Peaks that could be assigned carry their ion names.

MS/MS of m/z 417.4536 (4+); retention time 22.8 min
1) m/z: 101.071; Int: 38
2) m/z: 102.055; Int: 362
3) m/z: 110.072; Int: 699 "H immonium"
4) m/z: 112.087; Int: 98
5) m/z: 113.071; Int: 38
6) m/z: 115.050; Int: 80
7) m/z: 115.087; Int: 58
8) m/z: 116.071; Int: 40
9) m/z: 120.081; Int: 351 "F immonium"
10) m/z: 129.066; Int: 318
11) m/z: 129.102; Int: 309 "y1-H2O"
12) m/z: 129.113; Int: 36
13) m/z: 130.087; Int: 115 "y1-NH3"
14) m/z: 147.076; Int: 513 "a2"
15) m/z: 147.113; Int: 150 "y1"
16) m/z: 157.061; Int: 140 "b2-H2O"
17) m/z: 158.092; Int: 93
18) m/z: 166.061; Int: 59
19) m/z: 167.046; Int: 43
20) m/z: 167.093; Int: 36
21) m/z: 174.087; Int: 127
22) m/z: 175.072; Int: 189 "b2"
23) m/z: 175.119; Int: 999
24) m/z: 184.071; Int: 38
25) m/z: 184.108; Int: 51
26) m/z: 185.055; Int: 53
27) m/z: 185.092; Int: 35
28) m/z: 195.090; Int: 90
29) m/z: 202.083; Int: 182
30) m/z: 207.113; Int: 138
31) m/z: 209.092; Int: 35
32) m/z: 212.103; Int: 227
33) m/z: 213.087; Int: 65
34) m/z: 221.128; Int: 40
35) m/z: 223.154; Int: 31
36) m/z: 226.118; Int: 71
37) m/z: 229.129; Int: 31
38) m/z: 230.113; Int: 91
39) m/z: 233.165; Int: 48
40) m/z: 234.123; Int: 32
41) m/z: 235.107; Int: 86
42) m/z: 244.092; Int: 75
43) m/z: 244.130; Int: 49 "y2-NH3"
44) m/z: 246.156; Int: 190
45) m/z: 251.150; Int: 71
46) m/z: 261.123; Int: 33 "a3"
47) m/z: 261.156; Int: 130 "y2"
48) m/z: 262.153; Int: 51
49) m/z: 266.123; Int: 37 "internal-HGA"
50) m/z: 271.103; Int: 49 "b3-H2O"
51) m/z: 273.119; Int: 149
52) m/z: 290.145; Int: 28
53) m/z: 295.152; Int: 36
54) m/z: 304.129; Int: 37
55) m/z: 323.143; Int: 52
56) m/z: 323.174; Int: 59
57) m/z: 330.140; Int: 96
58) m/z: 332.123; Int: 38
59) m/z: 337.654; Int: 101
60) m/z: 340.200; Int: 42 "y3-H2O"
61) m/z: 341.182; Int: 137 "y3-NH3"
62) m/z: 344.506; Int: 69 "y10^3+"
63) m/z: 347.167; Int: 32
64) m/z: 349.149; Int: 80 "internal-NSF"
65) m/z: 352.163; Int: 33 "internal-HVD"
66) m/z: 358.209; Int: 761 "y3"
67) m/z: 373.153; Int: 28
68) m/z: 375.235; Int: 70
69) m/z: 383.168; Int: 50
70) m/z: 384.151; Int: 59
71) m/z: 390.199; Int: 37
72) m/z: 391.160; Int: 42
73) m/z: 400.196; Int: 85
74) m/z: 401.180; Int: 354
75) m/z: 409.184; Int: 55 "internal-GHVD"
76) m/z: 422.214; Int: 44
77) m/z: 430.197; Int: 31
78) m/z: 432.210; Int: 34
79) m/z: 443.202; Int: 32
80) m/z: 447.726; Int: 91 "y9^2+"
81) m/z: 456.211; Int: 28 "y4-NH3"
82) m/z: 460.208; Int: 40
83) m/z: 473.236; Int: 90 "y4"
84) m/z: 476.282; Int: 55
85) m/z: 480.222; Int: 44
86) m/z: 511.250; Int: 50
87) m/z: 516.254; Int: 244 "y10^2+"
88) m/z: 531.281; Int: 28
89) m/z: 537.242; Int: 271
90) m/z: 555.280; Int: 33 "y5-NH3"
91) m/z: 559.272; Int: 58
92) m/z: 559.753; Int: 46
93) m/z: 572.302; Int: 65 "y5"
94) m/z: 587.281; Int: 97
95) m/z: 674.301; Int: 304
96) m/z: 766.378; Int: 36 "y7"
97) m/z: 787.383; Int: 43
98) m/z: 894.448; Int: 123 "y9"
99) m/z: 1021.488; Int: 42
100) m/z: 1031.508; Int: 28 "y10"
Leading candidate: SSNSFIHGAGHVDPNK
Reliability: 99%
Could also be: none in contention
Modifications: none; Molecular formula: C71H107N23O24; Theoretical neutral mass: 1665.7859 Da; Bonds covered: 9 of 15; Neutral mass: 1665.785 Da; Order taken from the database: N3-I6, G8-A9, G10-H11

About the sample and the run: Organism(s): Arabidopsis thaliana. Enzyme used for proteolysis: trypsin. Recorded with HCD fragmentation (instrument: Q Exactive HF-X).